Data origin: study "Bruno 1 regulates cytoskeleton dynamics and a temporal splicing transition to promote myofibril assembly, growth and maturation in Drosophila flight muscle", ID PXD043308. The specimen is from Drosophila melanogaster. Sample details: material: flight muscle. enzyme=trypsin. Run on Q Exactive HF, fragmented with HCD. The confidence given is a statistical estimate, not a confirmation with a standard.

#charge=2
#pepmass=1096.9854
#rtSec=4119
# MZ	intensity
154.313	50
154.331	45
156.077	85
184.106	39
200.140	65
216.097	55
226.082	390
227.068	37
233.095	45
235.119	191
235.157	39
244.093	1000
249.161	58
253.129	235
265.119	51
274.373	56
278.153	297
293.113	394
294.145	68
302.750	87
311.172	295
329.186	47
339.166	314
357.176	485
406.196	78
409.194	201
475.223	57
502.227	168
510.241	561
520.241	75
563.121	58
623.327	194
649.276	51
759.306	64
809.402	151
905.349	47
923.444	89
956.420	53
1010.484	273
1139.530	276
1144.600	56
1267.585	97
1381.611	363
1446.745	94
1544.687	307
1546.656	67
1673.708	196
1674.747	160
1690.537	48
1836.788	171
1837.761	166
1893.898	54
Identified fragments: 244.093 = b2 | 510.241 = y4 | 357.176 = b3 | 293.113 = int YE | 226.082 = b2-18 | 1381.611 = y11 | 339.166 = b3-18 | 1544.687 = y12 | 278.153 = y2 | 1139.530 = y9 | 1010.484 = y8 | 409.194 = y3 | 1673.708 = y13 | 623.327 = y5 | 1836.788 = y14 | 502.227 = b4-18 | 809.402 = y6 | 1267.585 = y10 | 923.444 = y7 | 406.196 = int IYE | 520.241 = b4 | 216.097 = a2 | 649.276 = b5 | 265.119 = int YE-28 | 329.186 = a3 | 233.095 = int TM | 227.068 = b2-17
Hits:
- ENIYEYNQESNWLTMMK (confident, 99%)
Chemical formula: C96H141N23O32S2
Error: +0.4 ppm
Backbone bonds with an ion: 14 of 16
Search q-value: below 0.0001
Protein's organism: Drosophila melanogaster
Neutral mass: 2191.956 Da